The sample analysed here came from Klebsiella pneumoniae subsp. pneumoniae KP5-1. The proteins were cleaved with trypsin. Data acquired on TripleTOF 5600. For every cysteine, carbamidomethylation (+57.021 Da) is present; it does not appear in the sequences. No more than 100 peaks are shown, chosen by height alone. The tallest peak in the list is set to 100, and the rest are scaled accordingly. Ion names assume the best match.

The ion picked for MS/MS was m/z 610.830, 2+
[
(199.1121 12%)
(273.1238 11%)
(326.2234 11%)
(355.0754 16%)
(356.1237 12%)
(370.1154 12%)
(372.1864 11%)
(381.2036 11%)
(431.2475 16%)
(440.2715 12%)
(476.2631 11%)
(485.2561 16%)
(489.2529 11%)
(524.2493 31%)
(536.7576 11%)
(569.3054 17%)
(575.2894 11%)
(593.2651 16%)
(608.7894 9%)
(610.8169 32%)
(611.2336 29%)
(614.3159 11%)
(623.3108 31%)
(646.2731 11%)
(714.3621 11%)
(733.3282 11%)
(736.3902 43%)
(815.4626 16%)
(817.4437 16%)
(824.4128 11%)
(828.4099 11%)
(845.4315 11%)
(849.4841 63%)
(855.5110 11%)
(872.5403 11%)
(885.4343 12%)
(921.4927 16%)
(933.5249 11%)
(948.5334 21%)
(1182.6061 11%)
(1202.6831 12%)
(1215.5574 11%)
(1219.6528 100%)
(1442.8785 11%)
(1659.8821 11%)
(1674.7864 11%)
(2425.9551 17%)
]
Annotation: y4+ (524.2493), y5+ (623.3108), y6+ (736.3902), y7+ (849.4841), y8+ (948.5334), b3+ (273.1238), b4+ (372.1864), b5+ (485.2561)
Possible peptides:
#1 SANVLLVGYER (0.99)
Modifications: none | Monoisotopic mass: 1219.6561 Da | Intensity explained: 28% | Cleavages seen: 5 of 10 | Observed mass: 1219.645 Da